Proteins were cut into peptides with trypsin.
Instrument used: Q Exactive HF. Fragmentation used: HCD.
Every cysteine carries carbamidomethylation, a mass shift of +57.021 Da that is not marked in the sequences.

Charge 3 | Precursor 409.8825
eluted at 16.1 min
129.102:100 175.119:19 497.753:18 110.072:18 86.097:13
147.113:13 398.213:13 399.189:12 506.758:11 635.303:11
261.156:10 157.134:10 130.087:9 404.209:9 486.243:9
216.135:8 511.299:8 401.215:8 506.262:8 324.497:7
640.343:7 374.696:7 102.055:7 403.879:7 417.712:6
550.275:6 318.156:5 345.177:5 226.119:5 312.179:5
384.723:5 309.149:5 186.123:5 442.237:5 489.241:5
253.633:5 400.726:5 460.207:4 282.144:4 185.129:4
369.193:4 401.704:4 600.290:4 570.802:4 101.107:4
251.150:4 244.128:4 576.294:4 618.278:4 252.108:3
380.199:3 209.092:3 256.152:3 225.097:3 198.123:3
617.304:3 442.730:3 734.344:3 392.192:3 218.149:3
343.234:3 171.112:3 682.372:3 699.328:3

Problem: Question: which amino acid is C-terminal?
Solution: Lysine, K.

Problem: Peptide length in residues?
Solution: The peptide is 10 residues long.

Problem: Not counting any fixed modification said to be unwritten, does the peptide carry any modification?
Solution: No.

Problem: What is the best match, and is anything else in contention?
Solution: SKEDKEIHNK
ID confidence: very strong, 99%

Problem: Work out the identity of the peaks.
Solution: {"y1+": 147.113, "y2+": 261.156, "y3+": 398.213, "y4+": 511.299, "y4++": 256.152, "y5+": 640.343, "y6++": 384.723, "y7++": 442.237, "y8++": 506.758, "y9++": 570.802, "b2+": 216.135, "b3+": 345.177, "b4+": 460.207, "y1-H2O+": 129.102, "y1-NH3+": 130.087, "y2-NH3+": 244.128, "y8-H2O++": 497.753, "b2-H2O+": 198.123, "b6-H2O+": 699.328, "precursor-H2O+++": 403.879, "precursor-NH3+++": 404.209, "immonium L/I": 86.097, "immonium K": 101.107, "immonium E": 102.055, "immonium H": 110.072}